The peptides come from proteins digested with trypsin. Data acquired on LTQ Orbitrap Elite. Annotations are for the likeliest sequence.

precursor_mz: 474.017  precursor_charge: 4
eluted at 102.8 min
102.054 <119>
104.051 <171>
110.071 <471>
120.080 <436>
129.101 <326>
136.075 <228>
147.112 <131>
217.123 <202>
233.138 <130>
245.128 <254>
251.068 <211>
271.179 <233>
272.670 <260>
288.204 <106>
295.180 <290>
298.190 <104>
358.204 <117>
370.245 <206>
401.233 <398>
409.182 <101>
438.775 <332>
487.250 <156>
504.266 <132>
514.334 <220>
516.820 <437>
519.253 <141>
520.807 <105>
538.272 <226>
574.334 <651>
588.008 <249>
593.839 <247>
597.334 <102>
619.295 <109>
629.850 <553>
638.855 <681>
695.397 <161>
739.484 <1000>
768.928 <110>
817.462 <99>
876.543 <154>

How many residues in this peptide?
Residue count: 16.

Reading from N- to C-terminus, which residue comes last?
Arginine, R.

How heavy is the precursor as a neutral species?
By the relation M = (m/z − 1.00728) × 4, M is 1892.039 Da.

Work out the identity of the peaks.
102.054,E immonium
104.051,M immonium
110.071,H immonium
120.080,F immonium
245.128,internal-PF
271.179,y2-NH3
288.204,y2
370.245,y6²⁺
409.182,internal-DGVH
438.775,y7²⁺
504.266,b4
516.820,y9²⁺
574.334,y10²⁺
588.008,y15³⁺
629.850,y11-H2O²⁺
638.855,y11²⁺
695.397,y12²⁺
739.484,y6
768.928,y13²⁺
817.462,y14²⁺
876.543,y7

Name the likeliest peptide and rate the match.
MKPFIEDGVHPQLLIR (confidence 99%)

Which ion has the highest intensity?
The ion at m/z 739.484 is y6, corresponding to the last 6 residues (PQLLIR), charge 1+.